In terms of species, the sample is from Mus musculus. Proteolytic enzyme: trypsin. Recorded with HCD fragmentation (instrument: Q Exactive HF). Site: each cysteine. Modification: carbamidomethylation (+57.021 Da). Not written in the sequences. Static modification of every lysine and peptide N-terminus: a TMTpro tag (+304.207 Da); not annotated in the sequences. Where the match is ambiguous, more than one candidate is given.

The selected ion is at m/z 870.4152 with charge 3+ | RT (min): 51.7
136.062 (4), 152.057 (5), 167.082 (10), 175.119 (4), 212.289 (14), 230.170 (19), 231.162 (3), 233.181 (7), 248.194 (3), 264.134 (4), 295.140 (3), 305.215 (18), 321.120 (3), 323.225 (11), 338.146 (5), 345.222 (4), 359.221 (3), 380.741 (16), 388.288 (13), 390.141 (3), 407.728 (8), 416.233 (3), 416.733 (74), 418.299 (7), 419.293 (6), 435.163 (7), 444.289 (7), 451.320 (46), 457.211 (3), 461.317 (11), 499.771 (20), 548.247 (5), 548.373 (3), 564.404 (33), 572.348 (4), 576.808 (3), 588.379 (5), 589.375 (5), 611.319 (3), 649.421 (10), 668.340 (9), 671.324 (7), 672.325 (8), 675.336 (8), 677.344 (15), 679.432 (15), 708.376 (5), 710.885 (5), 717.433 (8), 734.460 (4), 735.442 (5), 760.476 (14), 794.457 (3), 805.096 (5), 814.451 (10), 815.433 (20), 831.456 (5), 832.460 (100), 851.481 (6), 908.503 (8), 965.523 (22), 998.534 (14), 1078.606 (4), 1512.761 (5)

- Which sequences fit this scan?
  1. RQQDPS[Phospho]PGS[Phospho]NLGGGDDLK (near certain)

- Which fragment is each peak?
  231.16 [b_1 2+]; 305.22 [tag ion]; 359.22 [b_3 2+]; 407.73 [b_4-H2O 2+]; 416.73 [b_4 2+]; 451.32 [y_1]; 461.32 [b_1]; 499.77 [b_6-H3PO4 2+]; 564.40 [y_2]; 572.35 [b_2-NH3]; 576.81 [b_8-H3PO4 2+]; 589.38 [b_2]; 671.32 [y_10-H2O 2+]; 679.43 [y_3]; 708.38 [y_12-H3PO4 2+]; 717.43 [b_3]; 794.46 [y_4]; 814.45 [b_4-H2O]; 815.43 [b_4-NH3]; 832.46 [b_4]; 851.48 [y_5]; 908.50 [y_6]; 965.52 [y_7]; 998.53 [b_6-H3PO4]; 1078.61 [y_8]

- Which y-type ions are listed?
  y1, y2, y3, y4, y5, y6, y7 and y8.

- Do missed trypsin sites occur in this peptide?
  1; cleavage was missed after R1.